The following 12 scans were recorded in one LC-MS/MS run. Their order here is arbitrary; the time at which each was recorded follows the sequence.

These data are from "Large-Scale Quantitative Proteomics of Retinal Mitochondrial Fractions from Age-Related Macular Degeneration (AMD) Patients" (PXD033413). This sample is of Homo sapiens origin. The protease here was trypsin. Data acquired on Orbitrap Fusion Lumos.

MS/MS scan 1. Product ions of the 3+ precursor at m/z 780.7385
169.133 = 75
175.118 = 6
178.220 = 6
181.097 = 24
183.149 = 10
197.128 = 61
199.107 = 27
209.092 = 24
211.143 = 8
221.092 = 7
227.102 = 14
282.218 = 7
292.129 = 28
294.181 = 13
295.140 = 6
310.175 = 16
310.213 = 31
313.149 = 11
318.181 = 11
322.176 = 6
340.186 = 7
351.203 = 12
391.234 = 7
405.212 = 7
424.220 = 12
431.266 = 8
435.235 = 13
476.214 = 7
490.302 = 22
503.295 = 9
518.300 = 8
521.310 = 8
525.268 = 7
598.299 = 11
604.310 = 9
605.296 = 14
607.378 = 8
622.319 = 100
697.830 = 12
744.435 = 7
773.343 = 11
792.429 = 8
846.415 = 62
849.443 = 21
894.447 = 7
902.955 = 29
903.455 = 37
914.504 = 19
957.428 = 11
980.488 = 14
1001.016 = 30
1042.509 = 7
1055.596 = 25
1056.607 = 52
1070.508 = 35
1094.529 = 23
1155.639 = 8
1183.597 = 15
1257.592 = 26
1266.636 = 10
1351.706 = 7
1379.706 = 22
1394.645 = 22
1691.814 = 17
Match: EPIPVLPTVHYNMGGIPTNYK
How sure: high, 99%
Annotation: 169.13: PV-CO internal, 183.15: PI-CO internal, 197.13: PV internal, 199.11: a2, 209.09: b2-H2O, 211.14: PI internal, 227.10: b2, 295.14: PTN-H2O internal, 310.18: y2, 310.21: IPV internal, 313.15: PTN internal, 322.18: b3-H2O, 340.19: b3, 424.22: y3, 435.24: PTVH internal, 476.21: PTNY internal, 518.30: b5-H2O, 525.27: y4, 598.30: PTVHY internal, 604.31: y5-H2O, 605.30: y5-NH3, 607.38: PVLPTV internal, 622.32: y5, 697.83: y12++, 792.43: y7, 846.42: y15++, 849.44: y8, 894.45: y16-NH3++, 902.96: y16++, 903.46: y16++ isotope, 980.49: y9, 1001.02: y18++, 1094.53: y10, 1257.59: y11, 1394.65: y12, 1691.81: y15
Elution time: 106.5 minutes

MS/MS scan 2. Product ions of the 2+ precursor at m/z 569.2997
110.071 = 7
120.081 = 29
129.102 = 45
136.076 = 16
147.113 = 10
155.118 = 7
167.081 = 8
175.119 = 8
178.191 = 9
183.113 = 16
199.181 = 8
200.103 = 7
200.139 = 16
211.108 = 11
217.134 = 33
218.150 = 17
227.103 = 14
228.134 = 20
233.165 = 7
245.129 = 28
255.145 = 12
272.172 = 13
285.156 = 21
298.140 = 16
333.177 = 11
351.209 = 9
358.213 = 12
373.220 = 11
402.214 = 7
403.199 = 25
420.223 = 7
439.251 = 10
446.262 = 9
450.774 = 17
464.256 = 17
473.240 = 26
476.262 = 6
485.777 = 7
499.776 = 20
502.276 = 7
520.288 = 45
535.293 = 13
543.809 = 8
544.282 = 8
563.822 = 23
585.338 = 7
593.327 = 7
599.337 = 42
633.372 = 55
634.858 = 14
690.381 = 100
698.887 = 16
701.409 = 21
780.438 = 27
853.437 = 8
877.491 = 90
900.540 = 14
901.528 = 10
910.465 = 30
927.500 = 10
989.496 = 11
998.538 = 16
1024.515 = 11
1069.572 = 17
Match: LNGYPFLDAK
How sure: high, 99%
Annotation: 120.08: imm(F), 129.10: y1-H2O, 136.08: imm(Y), 147.11: y1, 200.14: a2, 211.11: b2-NH3, 218.15: y2, 228.13: b2, 285.16: b3, 333.18: y3, 358.21: PFL internal, 446.26: y4, 473.24: PFLD internal, 593.33: y5, 690.38: y6, 853.44: y7, 910.47: y8, 1024.52: y9
Likely co-fragmented peptide: KAPPRPGPVPEAAQPFLFTPR/4 at m/z 569.07, with 175.12: y1, 272.17: y2, 373.22: y3, 520.29: y4, 633.37: y5, 780.44: y6, 877.49: y7, 900.54: b9
Elution time: 76.0 minutes

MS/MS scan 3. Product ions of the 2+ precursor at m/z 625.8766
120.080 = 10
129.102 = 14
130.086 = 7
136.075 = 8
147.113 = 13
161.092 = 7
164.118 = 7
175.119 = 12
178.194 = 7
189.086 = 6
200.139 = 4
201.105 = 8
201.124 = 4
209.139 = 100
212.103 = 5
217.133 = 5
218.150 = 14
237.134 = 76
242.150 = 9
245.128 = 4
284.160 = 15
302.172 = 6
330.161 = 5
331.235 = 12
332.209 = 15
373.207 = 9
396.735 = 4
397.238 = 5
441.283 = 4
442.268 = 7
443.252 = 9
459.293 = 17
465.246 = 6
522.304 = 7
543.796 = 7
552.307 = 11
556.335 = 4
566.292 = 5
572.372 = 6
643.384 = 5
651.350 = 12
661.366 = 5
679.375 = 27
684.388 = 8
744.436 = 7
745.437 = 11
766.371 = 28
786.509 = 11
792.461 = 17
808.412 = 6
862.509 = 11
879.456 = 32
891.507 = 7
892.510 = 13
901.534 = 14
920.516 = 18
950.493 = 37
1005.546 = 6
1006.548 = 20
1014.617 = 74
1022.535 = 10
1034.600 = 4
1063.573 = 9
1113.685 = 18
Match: HVLDTLIQLAK
How sure: high, 99%
Annotation: 129.10: y1-H2O, 130.09: y1-NH3, 147.11: y1, 200.14: y2-H2O, 201.12: y2-NH3, 209.14: a2, 218.15: y2, 237.13: b2, 242.15: IQ internal, 331.24: y3, 332.21: b3-H2O, 396.74: b7++, 441.28: y4-H2O, 442.27: y4-NH3, 443.25: LDTL internal, 459.29: y4, 465.25: b4, 566.29: b5, 572.37: y5, 661.37: b6-H2O, 679.38: b6, 786.51: y7, 792.46: b7, 901.53: y8, 920.52: b8, 1014.62: y9, 1113.69: y10
Likely co-fragmented peptide: FPNFTNQLLR/2 at m/z 625.34, with 175.12: y1, 245.13: b2, 643.38: y5, 744.44: y6, 891.51: y7, 1005.55: y8
Elution time: 98.8 minutes

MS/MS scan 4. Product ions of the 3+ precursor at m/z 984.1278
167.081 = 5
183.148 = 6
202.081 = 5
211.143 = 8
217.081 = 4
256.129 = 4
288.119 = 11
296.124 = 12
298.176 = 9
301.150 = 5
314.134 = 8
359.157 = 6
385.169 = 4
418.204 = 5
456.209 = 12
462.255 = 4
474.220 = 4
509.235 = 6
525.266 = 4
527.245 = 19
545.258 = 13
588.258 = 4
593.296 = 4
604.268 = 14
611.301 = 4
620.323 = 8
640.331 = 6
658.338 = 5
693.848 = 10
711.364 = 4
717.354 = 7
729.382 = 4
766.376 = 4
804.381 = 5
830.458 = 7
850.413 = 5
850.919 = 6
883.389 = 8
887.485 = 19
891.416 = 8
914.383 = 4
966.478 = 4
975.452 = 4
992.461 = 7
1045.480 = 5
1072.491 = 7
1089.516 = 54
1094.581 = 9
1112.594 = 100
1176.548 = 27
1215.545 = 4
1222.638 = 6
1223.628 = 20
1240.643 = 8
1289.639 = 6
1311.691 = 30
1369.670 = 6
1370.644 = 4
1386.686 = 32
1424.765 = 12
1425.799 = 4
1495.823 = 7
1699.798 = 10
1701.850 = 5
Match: NSVDTATSSSLSTPSEPLSPTSSLGEERN
How sure: high, 99%
Annotation: 202.08: b2, 288.12: DTA internal, 296.12: PSE-H2O internal, 298.18: PLS internal, 301.15: b3, 314.13: PSE internal, 418.20: y3, 545.26: y10++, 588.26: b6, 604.27: y5, 611.30: PSEPLS internal, 693.85: y13++, 717.35: y6, 804.38: y7, 850.41: y16++, 850.92: y16++ isotope, 891.42: y8, 975.45: y9-NH3, 992.46: y9, 1045.48: b11-H2O, 1072.49: y10-NH3, 1089.52: y10, 1176.55: y11, 1289.64: y12, 1369.67: y13-NH3, 1386.69: y13, 1699.80: y16
Likely co-fragmented peptide: SVSEAALAQPQGPLGTDSLK/2 at m/z 985.01, with 462.26: y4, 474.22: b5, 620.32: y6, 658.34: b7, 830.46: y8, 887.49: y9, 1112.59: y11, 1311.69: y13, 1424.77: y14
Elution time: 74.4 minutes

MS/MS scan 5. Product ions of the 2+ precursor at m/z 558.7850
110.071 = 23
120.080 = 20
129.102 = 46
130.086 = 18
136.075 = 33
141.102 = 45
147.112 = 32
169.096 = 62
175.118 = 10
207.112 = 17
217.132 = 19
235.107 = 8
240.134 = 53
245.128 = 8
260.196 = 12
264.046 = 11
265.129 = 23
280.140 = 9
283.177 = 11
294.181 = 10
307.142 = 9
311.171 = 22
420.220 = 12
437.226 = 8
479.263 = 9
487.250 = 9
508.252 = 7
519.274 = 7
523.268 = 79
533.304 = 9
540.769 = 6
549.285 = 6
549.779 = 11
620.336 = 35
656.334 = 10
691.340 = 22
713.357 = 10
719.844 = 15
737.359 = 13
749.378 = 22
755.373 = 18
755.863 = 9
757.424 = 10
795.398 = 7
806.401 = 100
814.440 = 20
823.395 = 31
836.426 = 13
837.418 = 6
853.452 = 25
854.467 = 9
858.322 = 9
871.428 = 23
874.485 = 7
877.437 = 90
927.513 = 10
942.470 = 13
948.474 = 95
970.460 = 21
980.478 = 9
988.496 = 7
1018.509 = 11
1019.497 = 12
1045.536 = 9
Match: APAAGESLSGTR
How sure: high, 99%
Annotation: 141.10: a2, 169.10: b2, 175.12: y1, 240.13: b3, 283.18: a4, 311.17: b4, 420.22: y4, 523.27: y11++, 533.30: y5, 549.78: precursor-H2O++, 620.34: y6, 749.38: y7, 806.40: y8, 823.40: b10-H2O, 877.44: y9, 948.47: y10, 1045.54: y11
Elution time: 24.7 minutes

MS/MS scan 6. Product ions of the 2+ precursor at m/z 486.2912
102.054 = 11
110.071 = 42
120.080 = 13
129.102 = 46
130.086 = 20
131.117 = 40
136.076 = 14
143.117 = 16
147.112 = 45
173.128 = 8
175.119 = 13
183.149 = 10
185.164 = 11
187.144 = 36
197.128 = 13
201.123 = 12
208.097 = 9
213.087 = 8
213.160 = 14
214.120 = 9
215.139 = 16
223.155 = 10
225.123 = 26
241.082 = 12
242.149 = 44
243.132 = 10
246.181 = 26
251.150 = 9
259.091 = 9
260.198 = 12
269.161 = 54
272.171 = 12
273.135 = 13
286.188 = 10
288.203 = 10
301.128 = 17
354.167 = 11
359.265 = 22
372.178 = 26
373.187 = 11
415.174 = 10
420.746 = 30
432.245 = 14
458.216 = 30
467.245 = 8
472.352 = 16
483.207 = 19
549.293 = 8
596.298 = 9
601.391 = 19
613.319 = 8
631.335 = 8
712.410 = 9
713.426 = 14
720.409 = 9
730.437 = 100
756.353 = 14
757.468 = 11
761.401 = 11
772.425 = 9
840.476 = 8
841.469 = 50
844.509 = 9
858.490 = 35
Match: LQEELLVK
How sure: high, 99%
Annotation: 102.05: imm(E), 129.10: y1-H2O, 130.09: y1-NH3, 147.11: y1, 185.16: LV-CO internal, 213.16: LV internal, 215.14: EL-CO internal, 225.12: b2-NH3, 241.08: EE-H2O internal, 242.15: b2, 243.13: EL internal, 246.18: y2, 259.09: EE internal, 354.17: b3-NH3, 359.27: y3, 372.18: EEL internal, 420.75: y7-H2O++, 472.35: y4, 483.21: b4-NH3, 601.39: y5, 613.32: b5, 730.44: y6, 840.48: y7-H2O, 841.47: y7-NH3, 858.49: y7
Elution time: 52.4 minutes

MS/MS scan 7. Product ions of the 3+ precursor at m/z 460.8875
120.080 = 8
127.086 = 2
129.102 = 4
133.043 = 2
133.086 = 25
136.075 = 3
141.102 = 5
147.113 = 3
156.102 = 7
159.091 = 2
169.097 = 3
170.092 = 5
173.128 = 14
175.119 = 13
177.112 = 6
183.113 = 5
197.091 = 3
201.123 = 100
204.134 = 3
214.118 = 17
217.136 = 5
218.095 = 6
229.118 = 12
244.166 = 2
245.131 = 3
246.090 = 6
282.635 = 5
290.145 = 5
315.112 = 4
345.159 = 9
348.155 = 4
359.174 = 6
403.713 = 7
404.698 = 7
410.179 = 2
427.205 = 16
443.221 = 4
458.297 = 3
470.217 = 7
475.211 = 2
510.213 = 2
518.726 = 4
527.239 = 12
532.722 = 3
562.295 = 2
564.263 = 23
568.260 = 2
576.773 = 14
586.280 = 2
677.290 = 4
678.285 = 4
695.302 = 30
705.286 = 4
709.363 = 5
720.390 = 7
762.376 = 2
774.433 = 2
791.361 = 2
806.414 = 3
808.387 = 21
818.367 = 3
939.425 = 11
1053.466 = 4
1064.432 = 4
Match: DIVNMLMHHDR
How sure: high, 99%
Annotation: 175.12: y1, 201.12: a2, 214.12: VN internal, 217.14: ML-CO internal, 218.10: NM-CO internal, 229.12: b2, 245.13: ML internal, 246.09: NM internal, 282.64: y4++, 290.15: y2, 345.16: VNM internal, 348.16: y5++, 359.17: NML internal, 404.70: y6++, 410.18: y3-NH3, 427.21: y3, 470.22: y7++, 518.73: y8-NH3++, 527.24: y8++, 564.26: y4, 568.26: y9-NH3++, 576.77: y9++, 677.29: y5-H2O, 695.30: y5, 791.36: y6-NH3, 808.39: y6, 939.43: y7, 1053.47: y8
Elution time: 70.3 minutes

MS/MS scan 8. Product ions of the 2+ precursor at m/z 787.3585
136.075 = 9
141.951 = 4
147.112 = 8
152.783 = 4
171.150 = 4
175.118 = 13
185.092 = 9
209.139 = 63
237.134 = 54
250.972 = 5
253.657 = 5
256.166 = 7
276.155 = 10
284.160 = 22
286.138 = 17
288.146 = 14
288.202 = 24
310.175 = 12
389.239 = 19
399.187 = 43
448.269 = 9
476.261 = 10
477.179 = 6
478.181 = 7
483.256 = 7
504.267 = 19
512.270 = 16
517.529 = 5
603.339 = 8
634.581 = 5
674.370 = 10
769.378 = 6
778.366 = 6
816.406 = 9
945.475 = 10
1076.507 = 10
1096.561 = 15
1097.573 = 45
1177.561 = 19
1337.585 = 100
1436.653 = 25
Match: HVC[Carbamidomethyl]TMETYITYR
How sure: high, 99%
Annotation: 136.08: imm(Y), 175.12: y1, 209.14: a2, 237.13: b2, 778.37: precursor-H2O++, 945.48: y7, 1076.51: y8, 1177.56: y9, 1337.59: y10, 1436.65: y11
Elution time: 50.5 minutes

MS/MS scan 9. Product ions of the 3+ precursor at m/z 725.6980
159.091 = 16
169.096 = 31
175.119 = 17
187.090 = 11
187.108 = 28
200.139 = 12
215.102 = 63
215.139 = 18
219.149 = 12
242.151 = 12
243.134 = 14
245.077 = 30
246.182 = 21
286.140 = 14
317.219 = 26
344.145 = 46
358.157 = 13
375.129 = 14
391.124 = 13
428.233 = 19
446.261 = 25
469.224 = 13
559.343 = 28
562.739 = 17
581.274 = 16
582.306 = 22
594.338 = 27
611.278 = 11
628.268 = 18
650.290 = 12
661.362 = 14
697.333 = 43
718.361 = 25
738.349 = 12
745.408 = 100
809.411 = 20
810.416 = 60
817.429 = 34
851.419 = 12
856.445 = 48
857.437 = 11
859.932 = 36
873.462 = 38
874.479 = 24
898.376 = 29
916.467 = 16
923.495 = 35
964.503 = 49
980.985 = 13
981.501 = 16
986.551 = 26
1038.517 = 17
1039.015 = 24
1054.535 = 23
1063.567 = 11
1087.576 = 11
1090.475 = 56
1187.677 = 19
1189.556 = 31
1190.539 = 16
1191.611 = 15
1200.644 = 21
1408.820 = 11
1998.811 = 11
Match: VDELTC[Carbamidomethyl]EKDVLQGELEAVK
How sure: high, 99%
Annotation: 187.11: a2, 215.10: b2, 215.14: LT internal, 242.15: LQ internal, 243.13: EL internal, 245.08: DE internal, 246.18: y2, 317.22: y3, 344.15: b3, 428.23: y8-H2O++, 446.26: y4, 559.34: y5, 745.41: y7, 809.41: y14++, 851.42: y15-NH3++, 856.45: y8-NH3, 859.93: y15++, 873.46: y8, 916.47: y16++, 980.99: y17++, 986.55: y9, 1038.52: y18++, 1039.02: y18++ isotope, 1090.48: b9, 1189.56: b10, 1200.64: y11
Elution time: 99.5 minutes

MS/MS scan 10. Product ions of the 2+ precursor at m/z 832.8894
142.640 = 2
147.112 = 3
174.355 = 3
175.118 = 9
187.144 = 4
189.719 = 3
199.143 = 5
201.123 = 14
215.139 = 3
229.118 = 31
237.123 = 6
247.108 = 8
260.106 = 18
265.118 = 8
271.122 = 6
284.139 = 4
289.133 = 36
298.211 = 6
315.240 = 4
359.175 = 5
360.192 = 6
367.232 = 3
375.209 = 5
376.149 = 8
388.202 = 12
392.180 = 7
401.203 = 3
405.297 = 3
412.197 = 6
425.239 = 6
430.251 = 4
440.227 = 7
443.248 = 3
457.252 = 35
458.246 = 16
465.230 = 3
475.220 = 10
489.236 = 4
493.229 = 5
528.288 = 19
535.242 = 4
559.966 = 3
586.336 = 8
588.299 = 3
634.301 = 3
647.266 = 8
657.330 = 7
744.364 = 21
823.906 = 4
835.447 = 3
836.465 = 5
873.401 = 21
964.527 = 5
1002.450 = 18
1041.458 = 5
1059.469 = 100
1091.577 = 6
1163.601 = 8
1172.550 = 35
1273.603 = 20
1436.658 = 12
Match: VEYTLGEESEAPGQR
How sure: high, 99%
Annotation: 175.12: y1, 187.14: TL-CO internal, 201.12: a2, 215.14: TL internal, 229.12: b2, 237.12: YT-CO internal, 247.11: YT-H2O internal, 265.12: YT internal, 392.18: b3, 401.20: TLGE internal, 440.23: y4-NH3, 457.25: y4, 475.22: b4-H2O, 493.23: b4, 528.29: y5, 588.30: b5-H2O, 657.33: y6, 744.36: y7, 873.40: y8, 1002.45: y9, 1041.46: y10-H2O, 1059.47: y10, 1172.55: y11, 1273.60: y12, 1436.66: y13
Elution time: 42.8 minutes

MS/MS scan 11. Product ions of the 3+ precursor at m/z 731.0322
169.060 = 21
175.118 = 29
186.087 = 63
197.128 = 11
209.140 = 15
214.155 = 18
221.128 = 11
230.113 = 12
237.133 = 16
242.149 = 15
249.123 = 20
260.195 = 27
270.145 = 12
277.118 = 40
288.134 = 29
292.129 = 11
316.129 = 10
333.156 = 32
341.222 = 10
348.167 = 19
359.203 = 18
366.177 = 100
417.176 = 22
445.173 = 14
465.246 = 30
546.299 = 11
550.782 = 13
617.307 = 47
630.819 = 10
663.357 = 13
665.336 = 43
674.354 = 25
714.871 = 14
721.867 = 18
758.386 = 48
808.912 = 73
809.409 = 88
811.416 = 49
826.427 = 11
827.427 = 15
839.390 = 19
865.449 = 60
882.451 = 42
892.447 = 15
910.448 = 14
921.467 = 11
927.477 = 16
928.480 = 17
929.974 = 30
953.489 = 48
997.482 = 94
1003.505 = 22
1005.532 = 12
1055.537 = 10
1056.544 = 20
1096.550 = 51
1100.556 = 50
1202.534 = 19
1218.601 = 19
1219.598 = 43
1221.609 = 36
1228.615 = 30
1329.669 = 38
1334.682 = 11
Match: ANFELTSVTQFAAHQENKR
How sure: high, 99%
Annotation: 169.06: b2-NH3, 175.12: y1, 186.09: b2, 230.11: TQ internal, 249.12: FE-CO internal, 277.12: FE internal, 316.13: b3-NH3, 333.16: b3, 445.17: b4-NH3, 546.30: y4, 550.78: y9++, 665.34: y11++, 674.35: y5, 714.87: y12++, 758.39: y13++, 808.91: y14++, 809.41: y14++ isotope, 811.42: y6, 865.45: y15++, 882.45: y7, 921.47: y16-NH3++, 929.97: y16++, 953.49: y8, 1003.51: y17++, 1100.56: y9, 1228.62: y10, 1329.67: y11
Elution time: 68.2 minutes

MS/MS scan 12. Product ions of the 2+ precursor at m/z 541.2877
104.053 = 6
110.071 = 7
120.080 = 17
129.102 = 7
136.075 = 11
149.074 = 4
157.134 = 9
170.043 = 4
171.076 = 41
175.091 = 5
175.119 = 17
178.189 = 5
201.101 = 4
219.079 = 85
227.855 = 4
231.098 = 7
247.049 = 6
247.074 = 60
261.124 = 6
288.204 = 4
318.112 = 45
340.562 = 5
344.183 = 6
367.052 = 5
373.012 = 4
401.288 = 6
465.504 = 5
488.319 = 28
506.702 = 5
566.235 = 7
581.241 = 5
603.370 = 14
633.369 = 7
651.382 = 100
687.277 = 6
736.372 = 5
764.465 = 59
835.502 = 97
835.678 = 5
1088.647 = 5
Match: DMALYSLLR
How sure: high, 99%
Annotation: 104.05: imm(M), 136.08: imm(Y), 175.12: y1, 219.08: a2, 247.07: b2, 288.20: y2, 318.11: b3, 401.29: y3, 488.32: y4, 633.37: y5-H2O, 651.38: y5, 764.47: y6, 835.50: y7
Elution time: 118.5 minutes